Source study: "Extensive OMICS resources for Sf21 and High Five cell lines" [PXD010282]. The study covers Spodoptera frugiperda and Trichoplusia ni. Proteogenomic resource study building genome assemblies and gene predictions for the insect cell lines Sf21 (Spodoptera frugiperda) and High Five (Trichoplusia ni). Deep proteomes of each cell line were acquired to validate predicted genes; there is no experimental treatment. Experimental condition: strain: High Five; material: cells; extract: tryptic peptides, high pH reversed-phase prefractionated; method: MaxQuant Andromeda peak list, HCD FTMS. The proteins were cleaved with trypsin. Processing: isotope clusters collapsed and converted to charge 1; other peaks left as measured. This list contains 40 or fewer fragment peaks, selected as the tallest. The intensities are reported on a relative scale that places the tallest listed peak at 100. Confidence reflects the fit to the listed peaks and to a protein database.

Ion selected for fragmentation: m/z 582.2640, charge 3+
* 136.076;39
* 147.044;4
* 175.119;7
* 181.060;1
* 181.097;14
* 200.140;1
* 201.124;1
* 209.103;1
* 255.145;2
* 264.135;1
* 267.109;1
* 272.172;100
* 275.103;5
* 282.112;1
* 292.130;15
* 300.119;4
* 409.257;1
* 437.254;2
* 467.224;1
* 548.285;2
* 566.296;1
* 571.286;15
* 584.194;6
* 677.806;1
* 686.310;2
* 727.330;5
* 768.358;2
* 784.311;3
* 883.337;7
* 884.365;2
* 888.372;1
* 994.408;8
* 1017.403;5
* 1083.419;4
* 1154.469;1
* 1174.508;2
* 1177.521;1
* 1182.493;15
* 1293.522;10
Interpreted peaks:
mz,ion
136.076,immonium Y
175.119,y1+
201.124,int SI
255.145,y2-NH3+
264.135,a2+
267.109,int HE
272.172,y2+
275.103,b2-NH3+
292.130,b2+
300.119,int DPS
437.254,int VSIH
467.224,int SIHE
571.286,y5+
677.806,y12++
686.310,y6+
727.330,y13++
784.311,y7-NH3+
888.372,y8+
1017.403,y9+
1154.469,y10+
1174.508,b10+
Matches:
1. YQVSIHESDDPSDPR (prob. 99%)
Chemical formula: C73H109N21O29
Calculated monoisotopic mass: 1743.7700 Da
Mass error: +0.1 ppm
Observed mass: 1743.770 Da
Order not fixed by the main ion series: Y1-Q2, S4-I5, S8-D9, P11-D13